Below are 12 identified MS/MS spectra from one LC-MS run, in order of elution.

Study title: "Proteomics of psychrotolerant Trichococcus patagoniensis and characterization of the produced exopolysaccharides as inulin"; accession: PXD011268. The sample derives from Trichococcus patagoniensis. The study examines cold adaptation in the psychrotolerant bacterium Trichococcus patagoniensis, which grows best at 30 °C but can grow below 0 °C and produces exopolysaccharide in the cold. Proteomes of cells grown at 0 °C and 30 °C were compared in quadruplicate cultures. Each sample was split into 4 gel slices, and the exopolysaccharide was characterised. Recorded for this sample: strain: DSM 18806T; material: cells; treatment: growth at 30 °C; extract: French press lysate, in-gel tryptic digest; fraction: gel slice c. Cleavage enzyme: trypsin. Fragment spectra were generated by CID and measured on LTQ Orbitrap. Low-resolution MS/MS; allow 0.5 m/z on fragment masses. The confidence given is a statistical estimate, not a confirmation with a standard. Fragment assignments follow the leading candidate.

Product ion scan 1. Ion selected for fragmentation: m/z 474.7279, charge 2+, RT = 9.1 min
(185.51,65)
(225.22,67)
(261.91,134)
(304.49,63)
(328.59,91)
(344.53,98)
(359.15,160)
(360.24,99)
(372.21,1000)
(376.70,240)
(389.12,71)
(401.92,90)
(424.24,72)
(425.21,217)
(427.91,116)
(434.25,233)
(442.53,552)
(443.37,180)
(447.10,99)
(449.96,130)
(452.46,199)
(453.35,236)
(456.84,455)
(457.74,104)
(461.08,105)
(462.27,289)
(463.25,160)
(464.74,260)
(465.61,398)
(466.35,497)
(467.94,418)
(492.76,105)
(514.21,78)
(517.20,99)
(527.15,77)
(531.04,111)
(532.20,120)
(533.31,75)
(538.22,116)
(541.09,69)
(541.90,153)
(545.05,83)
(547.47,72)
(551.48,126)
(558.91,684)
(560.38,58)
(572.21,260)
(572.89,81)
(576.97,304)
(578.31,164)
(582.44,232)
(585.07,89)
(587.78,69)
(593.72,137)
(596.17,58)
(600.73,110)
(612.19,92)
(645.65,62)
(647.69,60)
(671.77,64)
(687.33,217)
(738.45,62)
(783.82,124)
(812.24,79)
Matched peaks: 372.21: y4; 572.21: y6; 687.33: y7; 261.91: b2; 576.97: b5; 461.08: b4-NH3; 465.61: precursor-H2O(2+)
Ranking:
#1 M[Oxidation]NDTVPGAK: 0.90
Molecular formula: C38H65N11O15S; Calculated mass: 947.4382 Da; Error: +3.2 ppm; Share of listed intensity explained: 22%; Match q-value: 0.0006; Protein match: Phosphate ABC transporter ATP-binding protein (PhoT family) (C8U37_106145, A0A2T5IMF4)

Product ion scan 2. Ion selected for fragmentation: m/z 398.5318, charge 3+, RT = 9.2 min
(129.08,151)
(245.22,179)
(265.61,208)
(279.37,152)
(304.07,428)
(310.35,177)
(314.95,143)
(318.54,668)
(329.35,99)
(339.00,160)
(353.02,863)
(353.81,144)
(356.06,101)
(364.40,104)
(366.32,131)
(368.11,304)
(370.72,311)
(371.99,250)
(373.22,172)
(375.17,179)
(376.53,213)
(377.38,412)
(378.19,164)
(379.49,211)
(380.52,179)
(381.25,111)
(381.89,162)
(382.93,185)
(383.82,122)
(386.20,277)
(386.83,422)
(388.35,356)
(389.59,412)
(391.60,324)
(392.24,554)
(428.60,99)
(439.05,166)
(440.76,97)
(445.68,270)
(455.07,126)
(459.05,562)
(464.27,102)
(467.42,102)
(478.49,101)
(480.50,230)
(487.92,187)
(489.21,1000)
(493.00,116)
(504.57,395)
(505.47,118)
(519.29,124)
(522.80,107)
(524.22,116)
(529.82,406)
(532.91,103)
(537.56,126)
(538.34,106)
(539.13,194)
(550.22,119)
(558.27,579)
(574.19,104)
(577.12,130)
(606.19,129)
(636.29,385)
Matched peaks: 304.07: y2; 375.17: y3; 489.21: y4; 636.29: y5; 318.54: y5(2+); 368.11: y6(2+); 504.57: y9(2+); 388.35: b4; 459.05: b5; 558.27: b6; 353.02: b7(2+); 445.68: b9(2+)
Ranking:
#1 GKMAAVM[Oxidation]NAER: 0.99
Molecular formula: C47H84N16O16S2; Calculated mass: 1192.5693 Da; Error: +3.6 ppm; Share of listed intensity explained: 39%; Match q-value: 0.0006; Protein match: Malonyl CoA-acyl carrier protein transacylase (C8U37_10976, A0A2T5IKG3)

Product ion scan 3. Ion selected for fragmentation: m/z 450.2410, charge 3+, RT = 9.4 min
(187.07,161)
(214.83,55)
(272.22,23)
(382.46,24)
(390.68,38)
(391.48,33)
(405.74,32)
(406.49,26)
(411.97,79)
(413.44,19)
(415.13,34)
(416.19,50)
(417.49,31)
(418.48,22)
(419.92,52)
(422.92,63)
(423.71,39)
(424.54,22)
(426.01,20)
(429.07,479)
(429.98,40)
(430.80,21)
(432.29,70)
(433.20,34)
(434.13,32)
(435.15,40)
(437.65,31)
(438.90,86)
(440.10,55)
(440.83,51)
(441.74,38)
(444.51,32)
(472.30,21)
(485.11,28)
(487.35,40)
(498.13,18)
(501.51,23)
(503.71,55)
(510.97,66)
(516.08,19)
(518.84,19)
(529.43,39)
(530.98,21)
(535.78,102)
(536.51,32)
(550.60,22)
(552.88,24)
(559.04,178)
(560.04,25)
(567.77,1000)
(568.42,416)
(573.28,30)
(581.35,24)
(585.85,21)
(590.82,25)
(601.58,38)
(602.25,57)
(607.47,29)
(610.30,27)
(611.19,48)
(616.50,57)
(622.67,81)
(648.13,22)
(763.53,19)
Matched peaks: 416.19: y3; 487.35: y4; 567.77: y9(2+); 485.11: b4; 559.04: y9-H2O(2+); 187.07: a2
Ranking:
#1 DVNRTM[Oxidation]EALRK: 0.99
Molecular formula: C54H97N19O19S; Calculated mass: 1347.6929 Da; Error: +6.1 ppm; Share of listed intensity explained: 33%; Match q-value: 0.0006; Protein match: Putative dehydrogenase (C8U37_11045, A0A2T5IJY0)

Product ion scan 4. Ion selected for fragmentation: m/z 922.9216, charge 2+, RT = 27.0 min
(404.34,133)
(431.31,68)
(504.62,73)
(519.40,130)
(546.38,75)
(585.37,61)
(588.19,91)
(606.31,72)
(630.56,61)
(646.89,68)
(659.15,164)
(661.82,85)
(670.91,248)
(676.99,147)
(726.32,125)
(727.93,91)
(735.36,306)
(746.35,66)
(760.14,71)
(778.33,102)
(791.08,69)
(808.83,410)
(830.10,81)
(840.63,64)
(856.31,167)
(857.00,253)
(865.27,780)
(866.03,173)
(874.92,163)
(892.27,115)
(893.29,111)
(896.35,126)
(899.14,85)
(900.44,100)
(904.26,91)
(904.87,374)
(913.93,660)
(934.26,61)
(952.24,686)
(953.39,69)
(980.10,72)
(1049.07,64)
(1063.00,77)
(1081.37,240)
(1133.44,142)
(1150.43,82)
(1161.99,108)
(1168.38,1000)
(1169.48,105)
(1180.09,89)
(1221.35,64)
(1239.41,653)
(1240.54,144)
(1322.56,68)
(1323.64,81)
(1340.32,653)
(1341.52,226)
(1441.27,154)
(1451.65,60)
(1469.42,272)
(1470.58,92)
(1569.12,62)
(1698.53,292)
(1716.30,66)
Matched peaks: 404.34: y3; 778.33: y6; 865.27: y7; 952.24: y8; 1081.37: y9; 1168.38: y10; 1239.41: y11; 1340.32: y12; 670.91: y12(2+); 1469.42: y13; 735.36: y13(2+); 808.83: y14(2+); 606.31: b5; 676.99: b6; 980.10: b9; 1441.27: b13; 1698.53: b15; 760.14: y6-H2O; 934.26: y8-H2O; 1150.43: y10-H2O; 1221.35: y11-H2O; 1322.56: y12-H2O; 661.82: y12-H2O(2+); 1451.65: y13-H2O; 726.32: y13-H2O(2+); 856.31: y15-H2O(2+); 588.19: b5-H2O; 659.15: b6-H2O; 746.35: b7-H2O; 913.93: precursor-H2O(2+); 953.39: y8 13C; 1169.48: y10 13C; 1240.54: y11 13C; 1470.58: y13 13C
Ranking:
#1 DLFETASESSMQDKEK: 0.99
Molecular formula: C76H121N19O32S; Calculated mass: 1843.8146 Da; Error: +7.6 ppm; Share of listed intensity explained: 72%; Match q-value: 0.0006; Protein match: Oligopeptide transport system permease protein (C8U37_10836, A0A2T5IKX8)

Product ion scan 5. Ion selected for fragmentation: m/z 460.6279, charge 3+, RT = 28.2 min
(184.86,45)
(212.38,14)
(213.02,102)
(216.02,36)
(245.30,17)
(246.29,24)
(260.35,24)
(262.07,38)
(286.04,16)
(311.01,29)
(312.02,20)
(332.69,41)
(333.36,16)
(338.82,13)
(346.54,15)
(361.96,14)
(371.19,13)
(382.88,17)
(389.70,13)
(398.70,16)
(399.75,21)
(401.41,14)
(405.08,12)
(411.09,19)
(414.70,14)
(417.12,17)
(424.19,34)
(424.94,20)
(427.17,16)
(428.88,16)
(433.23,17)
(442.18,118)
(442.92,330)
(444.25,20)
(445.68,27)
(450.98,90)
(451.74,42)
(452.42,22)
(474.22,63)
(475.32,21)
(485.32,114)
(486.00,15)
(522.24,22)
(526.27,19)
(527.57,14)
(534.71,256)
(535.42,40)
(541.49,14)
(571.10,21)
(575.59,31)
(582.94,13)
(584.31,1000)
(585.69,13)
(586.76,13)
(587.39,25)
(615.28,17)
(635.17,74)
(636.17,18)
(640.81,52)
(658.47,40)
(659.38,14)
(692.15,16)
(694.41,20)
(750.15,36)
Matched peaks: 399.75: y7(2+); 485.32: y9(2+); 534.71: y10(2+); 584.31: y11(2+); 640.81: y12(2+); 213.02: b2
Ranking:
#1 VLVVGNKVDVLPK: 0.98
Molecular formula: C64H114N16O17; Calculated mass: 1378.8548 Da; Error: +5.1 ppm; Share of listed intensity explained: 46%; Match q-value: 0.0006; Protein match: Uncharacterized protein (C8U37_10199, A0A2T5IR23)

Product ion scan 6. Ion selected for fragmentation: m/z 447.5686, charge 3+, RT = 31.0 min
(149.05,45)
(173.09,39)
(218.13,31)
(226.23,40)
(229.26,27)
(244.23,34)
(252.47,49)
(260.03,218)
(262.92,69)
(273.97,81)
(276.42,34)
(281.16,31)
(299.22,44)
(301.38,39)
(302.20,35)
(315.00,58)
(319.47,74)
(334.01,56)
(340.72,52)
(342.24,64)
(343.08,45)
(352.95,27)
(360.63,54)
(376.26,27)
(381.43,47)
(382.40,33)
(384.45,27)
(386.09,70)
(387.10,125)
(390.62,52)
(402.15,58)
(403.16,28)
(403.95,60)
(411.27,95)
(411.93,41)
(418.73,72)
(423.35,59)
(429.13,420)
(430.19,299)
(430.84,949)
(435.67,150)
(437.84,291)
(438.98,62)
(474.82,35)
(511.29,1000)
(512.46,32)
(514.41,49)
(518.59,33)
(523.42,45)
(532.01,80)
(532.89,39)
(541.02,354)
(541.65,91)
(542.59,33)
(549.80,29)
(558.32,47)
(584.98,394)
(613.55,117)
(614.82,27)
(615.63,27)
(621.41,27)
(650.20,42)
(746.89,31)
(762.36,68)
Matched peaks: 260.03: y2; 387.10: y7(2+); 437.84: y8(2+); 511.29: y9(2+); 584.98: y10(2+); 613.55: y11(2+); 173.09: b2; 541.02: b10(2+)
Ranking:
#1 DGFFTVNGKDIK: 0.99
Molecular formula: C61H93N15O19; Calculated mass: 1339.6772 Da; Error: +5.0 ppm; Share of listed intensity explained: 37%; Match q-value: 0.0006; Protein match: Glyceraldehyde-3-phosphate dehydrogenase (C8U37_105161, A0A2T5IN64)

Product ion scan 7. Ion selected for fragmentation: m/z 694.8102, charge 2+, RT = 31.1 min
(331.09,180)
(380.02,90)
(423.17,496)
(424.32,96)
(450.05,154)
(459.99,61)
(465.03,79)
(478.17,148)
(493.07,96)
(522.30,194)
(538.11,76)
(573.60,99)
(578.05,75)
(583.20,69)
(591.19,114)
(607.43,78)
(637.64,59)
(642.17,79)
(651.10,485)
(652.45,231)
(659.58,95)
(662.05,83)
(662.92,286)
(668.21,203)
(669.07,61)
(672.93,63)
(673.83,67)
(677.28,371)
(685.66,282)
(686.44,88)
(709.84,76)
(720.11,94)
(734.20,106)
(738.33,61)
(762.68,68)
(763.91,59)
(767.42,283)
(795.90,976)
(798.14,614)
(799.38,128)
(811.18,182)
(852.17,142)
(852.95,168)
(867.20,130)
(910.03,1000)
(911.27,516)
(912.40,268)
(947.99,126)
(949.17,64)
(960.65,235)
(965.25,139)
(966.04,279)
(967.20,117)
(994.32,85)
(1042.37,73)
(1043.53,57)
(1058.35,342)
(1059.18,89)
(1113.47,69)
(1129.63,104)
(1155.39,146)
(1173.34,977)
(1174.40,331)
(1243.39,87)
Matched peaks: 423.17: y3; 522.30: y4; 651.10: y5; 798.14: y6; 911.27: y7; 1058.35: y8; 1173.34: y9; 331.09: b3; 478.17: b4; 591.19: b5; 738.33: b6; 867.20: b7; 1113.47: b9; 1155.39: y9-H2O; 642.17: y10-H2O(2+); 459.99: b4-H2O; 720.11: b6-H2O; 450.05: a4; 685.66: precursor-H2O(2+); 424.32: y3 13C; 912.40: y7 13C; 1059.18: y8 13C; 1174.40: y9 13C
Ranking:
#1 SQDFLM[Oxidation]EVM[Oxidation]EK: 0.99
Molecular formula: C58H93N13O22S2; Calculated mass: 1387.6000 Da; Error: +4.2 ppm; Share of listed intensity explained: 46%; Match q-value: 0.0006; Protein match: Cof subfamily protein (Haloacid dehalogenase superfamily)/HAD superfamily hydrolase (TIGR01484 family) (C8U37_102174, A0A2T5IQH3)

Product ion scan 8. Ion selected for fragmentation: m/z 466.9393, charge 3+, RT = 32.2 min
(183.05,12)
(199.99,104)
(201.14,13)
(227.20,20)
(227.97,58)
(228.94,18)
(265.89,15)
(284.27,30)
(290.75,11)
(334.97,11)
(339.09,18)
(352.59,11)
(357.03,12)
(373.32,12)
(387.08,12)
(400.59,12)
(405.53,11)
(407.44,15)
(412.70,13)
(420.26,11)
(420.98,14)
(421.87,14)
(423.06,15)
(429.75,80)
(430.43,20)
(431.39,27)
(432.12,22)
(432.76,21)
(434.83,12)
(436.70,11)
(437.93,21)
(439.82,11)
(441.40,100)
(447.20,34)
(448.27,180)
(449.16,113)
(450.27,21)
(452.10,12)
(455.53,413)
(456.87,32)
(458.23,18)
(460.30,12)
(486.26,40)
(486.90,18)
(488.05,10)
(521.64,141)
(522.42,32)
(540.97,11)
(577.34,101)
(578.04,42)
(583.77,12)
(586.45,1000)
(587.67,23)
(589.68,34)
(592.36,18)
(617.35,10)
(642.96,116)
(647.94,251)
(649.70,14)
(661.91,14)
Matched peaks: 429.75: y7(2+); 486.26: y8(2+); 521.64: y9(2+); 586.45: y10(2+); 642.96: y11(2+); 227.97: b2; 577.34: y10-H2O(2+); 199.99: a2
Ranking:
#1 NLEALIKENVQK: 0.99
Molecular formula: C61H107N17O20; Calculated mass: 1397.7878 Da; Error: +5.9 ppm; Share of listed intensity explained: 47%; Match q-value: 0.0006; Protein match: HPr kinase/phosphorylase (hprK, A0A2T5IMG9)

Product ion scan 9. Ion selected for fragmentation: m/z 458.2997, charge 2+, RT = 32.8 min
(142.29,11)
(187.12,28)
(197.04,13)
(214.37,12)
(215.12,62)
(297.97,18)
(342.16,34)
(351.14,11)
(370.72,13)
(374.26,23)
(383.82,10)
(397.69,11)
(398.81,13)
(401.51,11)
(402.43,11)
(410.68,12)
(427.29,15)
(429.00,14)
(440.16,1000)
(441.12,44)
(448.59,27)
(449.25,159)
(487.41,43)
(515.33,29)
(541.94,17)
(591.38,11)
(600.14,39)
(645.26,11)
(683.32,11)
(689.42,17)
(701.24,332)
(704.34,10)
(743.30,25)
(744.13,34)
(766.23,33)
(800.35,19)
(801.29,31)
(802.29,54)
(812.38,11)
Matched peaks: 374.26: y3; 600.14: y5; 701.24: y6; 802.29: y7; 215.12: b2; 342.16: y6-H2O(2+); 187.12: a2; 449.25: precursor-H2O(2+)
Ranking:
#1 ITTLLNIK: 0.99
Molecular formula: C42H78N10O12; Calculated mass: 914.5801 Da; Error: +5.2 ppm; Share of listed intensity explained: 32%; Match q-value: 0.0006; Protein match: DegV family protein with EDD domain (C8U37_10797, A0A2T5ILN1)

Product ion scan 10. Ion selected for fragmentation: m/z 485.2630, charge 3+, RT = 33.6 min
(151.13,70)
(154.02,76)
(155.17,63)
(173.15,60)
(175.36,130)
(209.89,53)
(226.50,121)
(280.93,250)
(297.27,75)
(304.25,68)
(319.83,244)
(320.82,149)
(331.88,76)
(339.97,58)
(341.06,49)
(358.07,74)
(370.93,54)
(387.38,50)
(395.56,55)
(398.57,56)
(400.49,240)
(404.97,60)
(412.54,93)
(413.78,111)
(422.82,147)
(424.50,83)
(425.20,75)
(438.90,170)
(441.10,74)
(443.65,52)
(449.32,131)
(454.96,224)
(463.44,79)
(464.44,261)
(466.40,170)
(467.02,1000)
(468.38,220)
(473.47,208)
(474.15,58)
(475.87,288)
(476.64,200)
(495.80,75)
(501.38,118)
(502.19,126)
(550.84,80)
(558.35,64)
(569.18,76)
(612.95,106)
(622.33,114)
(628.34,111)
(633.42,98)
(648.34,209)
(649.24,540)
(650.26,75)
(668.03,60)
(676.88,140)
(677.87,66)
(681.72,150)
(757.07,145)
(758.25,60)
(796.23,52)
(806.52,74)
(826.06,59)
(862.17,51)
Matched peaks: 413.78: y7(2+); 633.42: y11(2+); 676.88: y12(2+); 628.34: b6; 422.82: b8-H2O(2+) or y11(3+)
Ranking:
#1 TSKTPLSM[Oxidation]FLANK: 0.90
Molecular formula: C64H108N16O20S; Calculated mass: 1452.7647 Da; Error: +1.7 ppm; Share of listed intensity explained: 7%; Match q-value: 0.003; Protein match: Putative pyruvate, phosphate dikinase regulatory protein (C8U37_10937, A0A2T5IKC6)

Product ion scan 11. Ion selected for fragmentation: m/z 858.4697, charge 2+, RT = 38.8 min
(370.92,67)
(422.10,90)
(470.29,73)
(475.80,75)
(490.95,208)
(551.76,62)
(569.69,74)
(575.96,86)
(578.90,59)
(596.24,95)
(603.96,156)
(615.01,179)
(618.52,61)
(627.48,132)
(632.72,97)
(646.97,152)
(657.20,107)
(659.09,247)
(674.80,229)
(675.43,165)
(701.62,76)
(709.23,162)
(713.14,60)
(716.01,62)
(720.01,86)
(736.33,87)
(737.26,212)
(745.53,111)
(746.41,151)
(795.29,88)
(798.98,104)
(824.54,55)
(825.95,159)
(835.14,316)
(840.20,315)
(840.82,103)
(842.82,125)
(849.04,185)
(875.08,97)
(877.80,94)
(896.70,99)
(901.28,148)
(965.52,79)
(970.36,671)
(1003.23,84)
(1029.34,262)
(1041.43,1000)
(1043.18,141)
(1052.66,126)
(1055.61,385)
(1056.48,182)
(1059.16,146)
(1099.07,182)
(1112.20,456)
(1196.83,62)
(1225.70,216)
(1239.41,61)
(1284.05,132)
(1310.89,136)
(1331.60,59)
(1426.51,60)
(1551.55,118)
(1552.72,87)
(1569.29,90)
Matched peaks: 970.36: y9; 1041.43: y10; 1112.20: y11; 1225.70: y12; 490.95: b4; 675.43: b6; 746.41: b7; 1029.34: b10; 470.29: y4-H2O; 657.20: b6-H2O; 1551.55: b15-H2O; 1552.72: b15-H2O 13C
Ranking:
#1 VYIDLAADPAAQEVLK: 0.90
Molecular formula: C78H126N18O25; Calculated mass: 1714.9142 Da; Error: +6.2 ppm; Share of listed intensity explained: 35%; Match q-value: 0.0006; Protein match: Cell division protein FtsX (C8U37_106156, A0A2T5IMH6)

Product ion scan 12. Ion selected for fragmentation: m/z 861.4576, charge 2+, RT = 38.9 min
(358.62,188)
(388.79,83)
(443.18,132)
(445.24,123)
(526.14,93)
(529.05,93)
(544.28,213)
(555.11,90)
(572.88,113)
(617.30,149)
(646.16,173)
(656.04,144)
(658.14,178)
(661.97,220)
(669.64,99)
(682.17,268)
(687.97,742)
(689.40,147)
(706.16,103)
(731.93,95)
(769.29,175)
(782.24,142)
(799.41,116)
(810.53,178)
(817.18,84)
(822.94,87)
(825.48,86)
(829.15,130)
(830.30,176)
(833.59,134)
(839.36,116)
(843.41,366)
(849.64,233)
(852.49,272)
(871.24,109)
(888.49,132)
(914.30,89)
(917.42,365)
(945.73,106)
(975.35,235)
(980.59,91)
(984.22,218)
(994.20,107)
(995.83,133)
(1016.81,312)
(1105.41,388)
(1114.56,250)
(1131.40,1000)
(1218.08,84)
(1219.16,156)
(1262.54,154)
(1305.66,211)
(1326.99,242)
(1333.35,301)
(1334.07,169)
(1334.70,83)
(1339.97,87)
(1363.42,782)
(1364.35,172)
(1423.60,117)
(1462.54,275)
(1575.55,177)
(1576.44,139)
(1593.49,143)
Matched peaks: 388.79: y3; 617.30: y5; 917.42: y8; 1131.40: y10; 1262.54: y11; 1363.42: y12; 682.17: y12(2+); 782.24: y14(2+); 706.16: b7; 1105.41: b11; 1333.35: b13; 1575.55: b15; 687.97: y6 or b7-H2O; 731.93: y13(2+) or b14(2+); 1462.54: y13 or b14; 852.49: precursor-H2O(2+); 1364.35: y12 13C; 1576.44: b15 13C
Ranking:
#1 TGTVTMDVTKAIDEIK: 0.99
Molecular formula: C73H128N18O27S; Calculated mass: 1720.8917 Da; Error: +5.2 ppm; Share of listed intensity explained: 45%; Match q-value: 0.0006; Protein match: Large ribosomal subunit protein uL1 (rplA, A0A2T5IJB3)